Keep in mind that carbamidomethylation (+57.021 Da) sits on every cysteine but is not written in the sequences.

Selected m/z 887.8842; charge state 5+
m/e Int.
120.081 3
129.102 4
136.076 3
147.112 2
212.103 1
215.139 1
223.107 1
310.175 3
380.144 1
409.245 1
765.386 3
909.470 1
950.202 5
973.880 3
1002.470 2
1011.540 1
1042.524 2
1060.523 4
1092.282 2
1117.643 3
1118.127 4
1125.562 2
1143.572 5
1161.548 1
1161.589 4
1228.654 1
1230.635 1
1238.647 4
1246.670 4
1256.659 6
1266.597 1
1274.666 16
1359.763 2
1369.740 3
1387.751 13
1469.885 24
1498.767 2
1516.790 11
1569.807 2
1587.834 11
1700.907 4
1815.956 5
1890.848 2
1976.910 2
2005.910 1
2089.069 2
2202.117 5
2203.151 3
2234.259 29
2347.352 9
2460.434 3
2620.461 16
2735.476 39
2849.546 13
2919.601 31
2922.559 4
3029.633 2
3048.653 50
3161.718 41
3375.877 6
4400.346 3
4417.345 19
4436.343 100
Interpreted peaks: 147.112 = y1, 310.175 = y2, 409.245 = y3, 1469.885 = y12, 2234.259 = y19, 1117.643 = y19++, 2347.352 = y20, 2460.434 = y21, 2620.461 = y22, 2735.476 = y23, 950.202 = y24+++, 2919.601 = y25, 973.880 = y25+++, 3048.653 = y26, 3161.718 = y27, 1092.282 = y28+++, 3375.877 = y29, 1060.523 = b11, 1161.589 = b12, 1274.666 = b13, 1387.751 = b14, 1516.790 = b15, 1587.834 = b16, 1700.907 = b17, 1815.956 = b18, 2089.069 = b20, 2202.117 = b21, 129.102 = y1-H2O, 1042.524 = b11-H2O, 1143.572 = b12-H2O, 1256.659 = b13-H2O, 1369.740 = b14-H2O, 1498.767 = b15-H2O, 1569.807 = b16-H2O, 1246.670 = a13, 1359.763 = a14, 215.139 = int. TL, 136.076 = immonium Y
Best candidate: VTRKDGSASGTTLLEALDCILPPTRPTDKPLRLPLQDVYK
Confidence in the match: probable, 90%
Mods: only the fixed ones | Calculated monoisotopic mass: 4434.3945 Da | Precursor mass error: -2.2 ppm | Intensity explained: 68% | Cleavages seen: 15 of 39 | Protein match: Elongation factor 1-alpha 1 (Eef1a1, P10126) | Stretches of unproven order: V1-T11, P22-D28, K29-D37

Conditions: Material from Mus musculus was analysed. Digestion: trypsin. The instrument was Q Exactive.